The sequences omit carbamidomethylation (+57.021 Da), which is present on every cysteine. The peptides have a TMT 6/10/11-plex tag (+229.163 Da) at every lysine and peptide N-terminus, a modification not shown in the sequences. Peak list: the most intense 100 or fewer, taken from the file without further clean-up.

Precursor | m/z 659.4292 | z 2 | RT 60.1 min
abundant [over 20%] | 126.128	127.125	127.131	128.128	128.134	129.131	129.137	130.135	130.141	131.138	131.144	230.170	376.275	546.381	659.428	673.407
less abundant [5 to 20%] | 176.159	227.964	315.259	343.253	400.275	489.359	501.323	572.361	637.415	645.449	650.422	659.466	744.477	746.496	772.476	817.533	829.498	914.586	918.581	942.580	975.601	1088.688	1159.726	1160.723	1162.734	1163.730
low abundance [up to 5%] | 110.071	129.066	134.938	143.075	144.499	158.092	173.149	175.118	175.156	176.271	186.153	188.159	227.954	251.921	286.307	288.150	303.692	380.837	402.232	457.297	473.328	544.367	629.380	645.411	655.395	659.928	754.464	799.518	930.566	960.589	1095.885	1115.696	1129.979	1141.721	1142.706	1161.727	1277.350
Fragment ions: y1 +K 376.28, y2 +L 489.36, y3 +G 546.38, y4 +V 645.45, y5 +T 746.50, y6 +A 817.53, y7 +T 918.58, y8 +G 975.60, b1 +L 343.25, b2 +G 400.28, b3 +T 501.32, b4 +A 572.36, b5 +T 673.41, b6 +V 772.48, b7 +G 829.50, b8 +L 942.58, y6-H2O 799.52, b5-H2O 655.40, b6-H2O 754.46, a1 315.26, a3 473.33, a4 544.37, a5 645.41, a6 744.48, a8 914.59, p-H2O 2+ 650.42, p 2+ 659.43, intact tag 230.17, reporter ion 126.13, reporter ion 127.13, reporter ion 127.13, reporter ion 128.13, reporter ion 128.13, reporter ion 129.13, reporter ion 129.14, reporter ion 130.14, reporter ion 130.14, reporter ion 131.14, reporter ion 131.14, p 2+ 13C 659.93
Sequence: LGTATVGLK
Match probability: 99%
Lower-ranked matches: none
PTMs: only the fixed ones
Chemical formula: C54[13C]8H110N12[15N]2O16
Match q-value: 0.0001
Protein: Proteasome subunit alpha type-1 (Prosalpha6, P12881)
Taxon: Drosophila melanogaster
Precursor neutral mass: 1316.844 Da

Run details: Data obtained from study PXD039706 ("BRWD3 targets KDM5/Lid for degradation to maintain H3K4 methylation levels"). The sample material stems from Drosophila melanogaster. The digestion used trypsin. Fragmentation by HCD; spectra measured on Orbitrap Fusion.